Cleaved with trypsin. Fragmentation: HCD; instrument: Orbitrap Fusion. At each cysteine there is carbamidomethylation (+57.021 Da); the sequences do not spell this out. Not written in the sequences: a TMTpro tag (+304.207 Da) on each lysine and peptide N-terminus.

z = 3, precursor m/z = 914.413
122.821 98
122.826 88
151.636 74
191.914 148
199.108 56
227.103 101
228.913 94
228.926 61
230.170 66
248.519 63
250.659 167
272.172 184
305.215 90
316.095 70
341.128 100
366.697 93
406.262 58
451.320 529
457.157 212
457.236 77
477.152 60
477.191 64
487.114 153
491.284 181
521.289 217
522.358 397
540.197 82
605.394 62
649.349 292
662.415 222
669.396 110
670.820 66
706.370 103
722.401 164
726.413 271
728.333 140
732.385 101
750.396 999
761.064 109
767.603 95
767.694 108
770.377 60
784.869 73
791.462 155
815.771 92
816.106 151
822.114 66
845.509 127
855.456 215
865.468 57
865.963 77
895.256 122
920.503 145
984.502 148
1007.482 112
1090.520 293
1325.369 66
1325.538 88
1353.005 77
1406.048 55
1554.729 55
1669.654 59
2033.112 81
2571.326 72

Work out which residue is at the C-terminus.
Lysine, K.

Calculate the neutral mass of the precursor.
2740.217 Da, i.e. (m/z − 1.00728) × 3.

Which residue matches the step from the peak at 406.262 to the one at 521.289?
The step is 115.027; aspartate (D) has residue mass 115.027 and matches it.

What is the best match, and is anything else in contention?
TDQTPCT(+79.97)PEDDLEEGM(+15.99)AK [confident]

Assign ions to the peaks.
199.108: int(TP) | 227.103: int(PE) | 305.215: intact tag | 406.262: b1 | 451.320: y1 | 457.157: int(PEDD) | 521.289: b2 | 522.358: y2 | 605.394: y3-CH4SO | 649.349: b3 | 662.415: y4-CH4SO | 669.396: y3 | 722.401: a4 | 726.413: y4 | 732.385: b4-H2O | 750.396: b4 | 791.462: y5-CH4SO | 855.456: y5 | 920.503: y6-CH4SO | 984.502: y6 | 1007.482: b6 | 1090.520: b7-H3PO4